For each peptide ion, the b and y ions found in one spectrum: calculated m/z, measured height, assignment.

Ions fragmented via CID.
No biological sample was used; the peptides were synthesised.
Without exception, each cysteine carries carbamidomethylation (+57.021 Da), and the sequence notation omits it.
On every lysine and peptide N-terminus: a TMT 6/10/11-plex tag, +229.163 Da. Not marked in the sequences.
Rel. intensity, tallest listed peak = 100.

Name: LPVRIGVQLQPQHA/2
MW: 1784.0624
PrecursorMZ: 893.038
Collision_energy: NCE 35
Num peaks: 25
343.254 17 b1
452.225 25 y4
539.375 2 b3
546.858 2 b8²⁺
603.400 3 b9²⁺
667.430 29 b10²⁺
693.368 5 y6
695.477 5 b4
715.956 8 b11²⁺
721.915 20 y13²⁺
779.985 49 b12²⁺
808.561 4 b5
821.426 7 y7
848.515 81 b13²⁺
865.582 7 b6
920.495 2 y8
964.651 9 b7
977.516 4 y9
1090.600 4 y10
1092.709 10 b8
1205.793 18 b9
1246.702 4 y11
1333.852 100 b10
1442.823 40 y13
1558.963 17 b12

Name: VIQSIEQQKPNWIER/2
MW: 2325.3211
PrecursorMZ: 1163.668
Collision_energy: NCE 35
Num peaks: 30
329.239 7 b1
442.323 17 b2
570.381 31 b3
603.325 7 y4
657.413 31 b4
714.401 10 y9²⁺
756.961 7 b9²⁺
770.497 21 b5
778.923 3 y10²⁺
814.421 100 y6
862.509 10 b11²⁺
878.981 10 y12²⁺
899.540 48 b6
943.010 7 y13²⁺
955.549 17 b12²⁺
999.552 72 y14²⁺
1012.091 14 b13²⁺
1027.599 24 b7
1076.612 41 b14²⁺
1171.678 17 y7
1299.737 17 y8
1427.796 41 y9
1512.915 66 b9
1556.838 34 y10
1669.922 10 y11
1724.011 3 b11
1756.954 28 y12
1885.013 14 y13
1910.090 3 b12
1998.097 21 y14

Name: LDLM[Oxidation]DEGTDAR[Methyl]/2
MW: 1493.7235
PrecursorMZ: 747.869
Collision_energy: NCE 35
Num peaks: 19
260.172 95 y2
331.659 2 y6²⁺
343.254 7 b1
375.199 1 y3
458.281 44 b2
533.268 13 y5
571.365 9 b3
662.310 60 y6
718.401 11 b4
777.337 4 y7
833.428 42 b5
924.373 3 y8
962.470 13 b6
1019.492 3 b7
1037.457 20 y9
1120.539 2 b8
1152.484 8 y10
1235.566 100 b9
1306.603 10 b10

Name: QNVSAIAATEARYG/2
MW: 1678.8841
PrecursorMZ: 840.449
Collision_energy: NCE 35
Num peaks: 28
358.229 12 b1
384.188 2 y7²⁺
395.204 3 y3
466.241 26 y4
472.272 16 b2
476.248 2 y9²⁺
555.283 2 y11²⁺
571.340 17 b3
595.283 6 y5
604.817 4 y12²⁺
658.372 24 b4
661.839 6 y13²⁺
696.331 13 y6
721.402 64 b12²⁺
729.409 76 b5
767.368 30 y7
802.933 100 b13²⁺
842.493 6 b6
913.530 18 b7
951.489 46 y9
984.568 14 b8
1022.527 11 y10
1085.615 7 b9
1109.559 27 y11
1208.627 12 y12
1214.658 16 b10
1285.695 3 b11
1322.670 13 y13

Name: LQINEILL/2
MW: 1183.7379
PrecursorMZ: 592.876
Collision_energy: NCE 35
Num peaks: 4
245.186 13 y2
471.313 100 b2
827.482 10 b5
940.567 58 b6

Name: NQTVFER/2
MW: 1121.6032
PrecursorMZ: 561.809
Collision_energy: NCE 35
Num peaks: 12
175.119 40 y1
304.162 9 y2
344.213 21 b1
451.230 10 y3
472.272 21 b2
550.298 12 y4
573.319 28 b3
651.346 16 y5
672.388 97 b4
779.405 22 y6
819.456 55 b5
948.499 100 b6